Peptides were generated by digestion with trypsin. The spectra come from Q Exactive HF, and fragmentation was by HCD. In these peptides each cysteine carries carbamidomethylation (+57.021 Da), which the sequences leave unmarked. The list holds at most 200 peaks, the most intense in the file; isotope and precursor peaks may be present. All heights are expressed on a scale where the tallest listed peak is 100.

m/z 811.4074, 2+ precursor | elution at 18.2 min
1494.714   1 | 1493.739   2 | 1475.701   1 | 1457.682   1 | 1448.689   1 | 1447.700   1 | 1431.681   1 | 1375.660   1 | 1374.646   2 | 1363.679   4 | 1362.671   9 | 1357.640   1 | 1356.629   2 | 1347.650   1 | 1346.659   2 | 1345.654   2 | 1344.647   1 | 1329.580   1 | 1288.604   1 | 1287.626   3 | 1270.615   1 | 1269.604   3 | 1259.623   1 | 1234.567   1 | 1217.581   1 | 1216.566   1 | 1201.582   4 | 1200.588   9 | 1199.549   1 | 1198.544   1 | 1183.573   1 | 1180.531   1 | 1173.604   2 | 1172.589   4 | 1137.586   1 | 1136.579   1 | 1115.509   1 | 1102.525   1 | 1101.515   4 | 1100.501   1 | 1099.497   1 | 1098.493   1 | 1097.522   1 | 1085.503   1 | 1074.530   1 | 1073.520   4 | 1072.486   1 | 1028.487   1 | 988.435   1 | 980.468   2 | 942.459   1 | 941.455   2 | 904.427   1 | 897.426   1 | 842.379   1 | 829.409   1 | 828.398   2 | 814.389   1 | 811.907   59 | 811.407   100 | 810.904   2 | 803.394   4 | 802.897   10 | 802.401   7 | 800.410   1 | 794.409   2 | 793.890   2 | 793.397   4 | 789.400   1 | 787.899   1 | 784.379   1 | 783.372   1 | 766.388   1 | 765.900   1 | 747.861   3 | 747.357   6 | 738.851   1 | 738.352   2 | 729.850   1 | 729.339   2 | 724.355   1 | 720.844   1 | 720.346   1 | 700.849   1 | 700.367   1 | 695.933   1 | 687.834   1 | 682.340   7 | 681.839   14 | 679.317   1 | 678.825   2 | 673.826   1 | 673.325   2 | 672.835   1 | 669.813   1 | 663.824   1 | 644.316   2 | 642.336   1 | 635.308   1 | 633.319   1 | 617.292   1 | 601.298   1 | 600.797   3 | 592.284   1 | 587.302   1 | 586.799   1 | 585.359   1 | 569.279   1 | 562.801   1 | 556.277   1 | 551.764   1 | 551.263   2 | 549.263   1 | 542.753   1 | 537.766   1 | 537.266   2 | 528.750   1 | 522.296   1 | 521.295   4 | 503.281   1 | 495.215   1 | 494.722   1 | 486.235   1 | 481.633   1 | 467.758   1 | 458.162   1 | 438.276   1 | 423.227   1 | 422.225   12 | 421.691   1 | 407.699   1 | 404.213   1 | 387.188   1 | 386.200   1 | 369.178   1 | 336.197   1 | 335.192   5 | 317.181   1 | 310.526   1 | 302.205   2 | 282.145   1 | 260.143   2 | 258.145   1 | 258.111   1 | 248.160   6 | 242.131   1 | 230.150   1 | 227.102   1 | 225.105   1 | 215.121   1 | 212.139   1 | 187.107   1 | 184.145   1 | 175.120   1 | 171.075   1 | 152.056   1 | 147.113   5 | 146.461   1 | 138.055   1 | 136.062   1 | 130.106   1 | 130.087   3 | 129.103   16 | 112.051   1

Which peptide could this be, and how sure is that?
- KMPERGECIVSSTK (prob. 99%)

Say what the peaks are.
| m/z | ion |
|---|---|
| 147.113 | y1 |
| 248.160 | y2 |
| 335.192 | y3 |
| 422.225 | y4 |
| 521.295 | y5 |
| 980.468 | y9 |
| 1136.579 | y10 |
| 633.319 | y11++ |
| 1362.671 | y12 |
| 681.839 | y12++ |
| 747.357 | y13++ |
| 260.143 | b2 |
| 486.235 | b4 |
| 642.336 | b5 |
| 828.398 | b7 |
| 988.435 | b8 |
| 494.722 | b8++ |
| 1101.515 | b9 |
| 551.263 | b9++ |
| 1200.588 | b10 |
| 600.797 | b10++ |
| 1287.626 | b11 |
| 644.316 | b11++ |
| 1374.646 | b12 |
| 687.834 | b12++ |
| 1475.701 | b13 |
| 738.352 | b13++ |
| 129.103 | y1-H2O |
| 130.087 | y1-NH3 |
| 230.150 | y2-H2O |
| 317.181 | y3-H2O |
| 404.213 | y4-H2O |
| 503.281 | y5-H2O |
| 1344.647 | y12-H2O |
| 1345.654 | y12-NH3 |
| 672.835 | y12-H2O++ |
| 673.325 | y12-NH3++ |
| 242.131 | b2-H2O |
| 542.753 | b9-NH3++ |
| 1183.573 | b10-NH3 |
| 592.284 | b10-NH3++ |
| 1269.604 | b11-H2O |
| 635.308 | b11-H2O++ |
| 1356.629 | b12-H2O |
| 678.825 | b12-H2O++ |
| 679.317 | b12-NH3++ |
| 1457.682 | b13-H2O |
| 800.410 | a7 |
| 1073.520 | a9 |
| 1172.589 | a10 |
| 1259.623 | a11 |
| 1346.659 | a12 |
| 1447.700 | a13 |
| 802.401 | prec-H2O++ |
| 802.897 | prec-NH3++ |
| 811.407 | prec++ |
| 187.107 | int VS |
| 227.102 | int PE |
| 130.106 | y1-H2O M+1 |
| 336.197 | y3 M+1 |
| 423.227 | y4 M+1 |
| 522.296 | y5 M+1 |
| 551.764 | b9++ M+1 |
| 601.298 | b10++ M+1 |
| 673.826 | y12-NH3++ M+1 |
| 682.340 | y12++ M+1 |
| 738.851 | b13++ M+1 |
| 747.861 | y13++ M+1 |
| 803.394 | prec-NH3++ M+1 |
| 811.907 | prec++ M+1 |
| 1074.530 | a9 M+1 |
| 1102.525 | b9 M+1 |
| 1137.586 | y10 M+1 |
| 1201.582 | b10 M+1 |
| 1270.615 | b11-H2O M+1 |
| 1357.640 | b12-H2O M+1 |
| 1363.679 | y12 M+1 |
| 1375.660 | b12 M+1 |

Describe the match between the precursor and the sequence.
Calc. m/z 811.4055, error +2.4 ppm.

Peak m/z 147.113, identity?
The peak at m/z 147.113 comes from y1, that is, the last residue (K), charge 1+.

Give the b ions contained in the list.
b2, b4, b5, b7, b8, b9, b10, b11, b12 and b13.

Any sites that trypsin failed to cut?
Cleavage was missed after K1 and R5, for a total of 2.